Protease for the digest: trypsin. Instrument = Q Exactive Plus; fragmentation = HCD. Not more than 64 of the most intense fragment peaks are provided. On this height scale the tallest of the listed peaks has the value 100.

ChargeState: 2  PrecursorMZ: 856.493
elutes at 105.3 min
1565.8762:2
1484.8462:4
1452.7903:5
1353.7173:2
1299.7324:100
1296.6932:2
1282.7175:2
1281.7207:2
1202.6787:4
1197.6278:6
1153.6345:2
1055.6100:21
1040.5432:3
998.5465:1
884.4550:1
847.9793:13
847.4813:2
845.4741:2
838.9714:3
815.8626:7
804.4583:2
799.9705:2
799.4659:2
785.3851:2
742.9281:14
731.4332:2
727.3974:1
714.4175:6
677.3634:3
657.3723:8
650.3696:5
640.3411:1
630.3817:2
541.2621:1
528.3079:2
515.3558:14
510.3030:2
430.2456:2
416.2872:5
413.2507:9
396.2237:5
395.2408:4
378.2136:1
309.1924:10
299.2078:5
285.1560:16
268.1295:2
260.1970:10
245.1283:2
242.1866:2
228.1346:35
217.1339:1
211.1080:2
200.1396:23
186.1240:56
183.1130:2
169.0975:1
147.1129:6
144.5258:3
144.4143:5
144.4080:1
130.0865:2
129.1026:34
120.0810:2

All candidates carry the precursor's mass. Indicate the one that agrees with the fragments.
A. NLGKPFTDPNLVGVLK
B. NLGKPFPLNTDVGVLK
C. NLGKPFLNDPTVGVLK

Choose B, NLGKPFPLNTDVGVLK.

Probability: 99%
Marked peaks: [(1299.73, "y12"), (186.12, "int GK"), (228.13, "b2"), (129.10, "y1-18"), (200.14, "a2"), (1055.61, "y10"), (285.16, "b3"), (742.93, "y14^2"), (515.36, "y5"), (847.98, "p-17^2"), (260.20, "y2"), (413.25, "b4"), (657.37, "b6"), (1197.63, "b11"), (714.42, "y13^2"), (147.11, "y1"), (650.37, "y12^2"), (416.29, "y4"), (1452.79, "b14"), (299.21, "int LGK"), (396.22, "b4-17"), (395.24, "b4-18"), (1484.85, "y14"), (1202.68, "y11"), (677.36, "b13^2"), (799.97, "y15^2+i"), (1565.88, "b15"), (845.47, "y8"), (245.13, "int PF"), (1282.72, "y12-18+i"), (1296.69, "b12"), (528.31, "y10^2"), (731.43, "y7"), (211.11, "b2-17"), (510.30, "b5"), (799.47, "y15^2"), (430.25, "int GKPF"), (847.48, "p-18^2"), (268.13, "b3-17"), (1281.72, "y12-18"), (1353.72, "b13"), (130.09, "y1-17"), (242.19, "y2-18"), (630.38, "y6"), (120.08, "Imm-F"), (217.13, "int PF-28"), (640.34, "b6-17"), (541.26, "int PLNTD")]